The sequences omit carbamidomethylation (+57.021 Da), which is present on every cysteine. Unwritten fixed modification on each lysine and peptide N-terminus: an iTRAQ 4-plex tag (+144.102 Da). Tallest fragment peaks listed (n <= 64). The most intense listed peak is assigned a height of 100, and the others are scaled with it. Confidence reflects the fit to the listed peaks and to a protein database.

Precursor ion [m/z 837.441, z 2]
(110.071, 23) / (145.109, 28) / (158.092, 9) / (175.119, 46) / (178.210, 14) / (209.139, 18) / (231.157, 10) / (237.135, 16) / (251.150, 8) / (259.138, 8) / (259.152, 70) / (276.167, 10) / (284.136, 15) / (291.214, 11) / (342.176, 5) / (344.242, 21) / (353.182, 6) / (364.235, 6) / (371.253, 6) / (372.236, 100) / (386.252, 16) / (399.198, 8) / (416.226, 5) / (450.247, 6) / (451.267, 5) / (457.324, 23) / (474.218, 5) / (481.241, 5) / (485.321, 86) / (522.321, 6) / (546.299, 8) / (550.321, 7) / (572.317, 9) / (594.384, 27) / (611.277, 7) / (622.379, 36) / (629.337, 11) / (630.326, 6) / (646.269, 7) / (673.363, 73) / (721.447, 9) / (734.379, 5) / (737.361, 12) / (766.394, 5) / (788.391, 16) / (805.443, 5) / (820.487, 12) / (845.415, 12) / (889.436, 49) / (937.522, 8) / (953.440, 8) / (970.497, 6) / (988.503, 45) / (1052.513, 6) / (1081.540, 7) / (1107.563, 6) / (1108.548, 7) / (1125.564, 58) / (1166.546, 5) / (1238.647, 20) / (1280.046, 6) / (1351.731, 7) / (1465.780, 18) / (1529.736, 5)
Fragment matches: 175.119 -> y1, 276.167 -> y2, 737.361 -> y7, 953.440 -> y9, 1052.513 -> y10, 259.152 -> b1, 372.236 -> b2, 485.321 -> b3, 622.379 -> b4, 721.447 -> b5, 937.522 -> b7, 158.092 -> y1-NH3, 259.138 -> y2-NH3, 416.226 -> y4-CH4SO, 572.317 -> y6-CH4SO, 673.363 -> y7-CH4SO, 788.391 -> y8-CH4SO, 889.436 -> y9-CH4SO, 988.503 -> y10-CH4SO, 1125.564 -> y11-CH4SO, 1238.647 -> y12-CH4SO, 1351.731 -> y13-CH4SO, 231.157 -> a1, 344.242 -> a2, 457.324 -> a3, 594.384 -> a4, 805.443 -> precursor-CH4SO++, 209.139 -> HV-CO internal, 237.135 -> HV internal, 251.150 -> LH internal, 364.235 -> LLH internal, 451.267 -> LHVT internal, 110.071 -> imm H, 145.109 -> tag ion
Likeliest peptide: NLLHVTDTGVGM(ox)TR
Match confidence: 99%
Calculated monoisotopic mass: 1672.8688 Da | Share of listed intensity explained: 78% | Backbone bonds with an ion: 8 of 13 | Protein's organism: Mus musculus | Order not shown by the fragments: T6-D7, T8-M12

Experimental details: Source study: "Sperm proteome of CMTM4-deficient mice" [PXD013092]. This sample is of Mus musculus origin. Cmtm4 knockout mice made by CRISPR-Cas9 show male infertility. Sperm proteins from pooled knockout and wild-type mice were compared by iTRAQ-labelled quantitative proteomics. Proteolytic enzyme: trypsin. Instrument | Q Exactive.